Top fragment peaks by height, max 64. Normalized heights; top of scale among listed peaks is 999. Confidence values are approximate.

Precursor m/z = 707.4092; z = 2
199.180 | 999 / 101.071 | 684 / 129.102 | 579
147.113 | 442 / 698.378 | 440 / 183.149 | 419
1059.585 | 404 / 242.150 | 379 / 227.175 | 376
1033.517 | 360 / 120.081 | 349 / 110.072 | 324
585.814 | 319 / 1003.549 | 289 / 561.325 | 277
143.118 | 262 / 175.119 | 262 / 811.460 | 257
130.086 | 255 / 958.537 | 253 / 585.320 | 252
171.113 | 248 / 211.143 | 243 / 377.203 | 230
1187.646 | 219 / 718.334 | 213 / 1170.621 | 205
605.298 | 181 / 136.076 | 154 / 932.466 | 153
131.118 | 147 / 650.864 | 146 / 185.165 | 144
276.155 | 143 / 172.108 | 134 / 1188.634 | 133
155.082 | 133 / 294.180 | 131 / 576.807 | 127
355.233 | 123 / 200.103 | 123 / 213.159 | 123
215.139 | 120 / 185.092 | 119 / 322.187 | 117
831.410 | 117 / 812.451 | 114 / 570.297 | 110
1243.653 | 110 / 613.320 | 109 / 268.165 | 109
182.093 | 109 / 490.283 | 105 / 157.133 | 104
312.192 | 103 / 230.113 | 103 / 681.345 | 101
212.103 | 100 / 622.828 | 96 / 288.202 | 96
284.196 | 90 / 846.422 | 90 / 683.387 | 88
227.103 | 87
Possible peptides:
1. ILQTFLHALTEK | 99%
Modified residues: none | Monoisotopic mass: 1412.8028 Da | Precursor mass error: +0.8 ppm | Intensity explained: 60% | Bond coverage: 11 of 11 | Precursor neutral mass: 1412.804 Da | Residues the ladder does not order: none
Fragment annotation:
a2	199.180
imm. Q	101.071
y1-H2O	129.102
y1	147.113
y6	698.378
y9	1059.585
int(LQ)	242.150
b2	227.175
imm. F	120.081
imm. H	110.072
y10-NH3(2+)	585.814
y5	561.325
y7	811.460
y1-NH3	130.086
y8	958.537
y10-H2O(2+)	585.320
y3	377.203
y10	1187.646
y10-NH3	1170.621
y11(2+)	650.864
y2	276.155
b3	355.233
int(LT)	215.139
int(LHA)	322.187
y4	490.283
int(QT)	230.113
y6-NH3	681.345
int(QT-H2O)	212.103

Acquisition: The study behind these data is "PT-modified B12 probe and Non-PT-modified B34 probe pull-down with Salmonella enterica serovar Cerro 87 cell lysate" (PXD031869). Organism: Salmonella enterica subsp. enterica serovar Cerro. Recorded for this sample: strain: Cerro 87; material: cell lysate pull-down; medium: LB; treatment: PT-modified DNA probe B12 pull-down. Enzymatic digestion was performed using trypsin. The spectra were recorded on Q Exactive.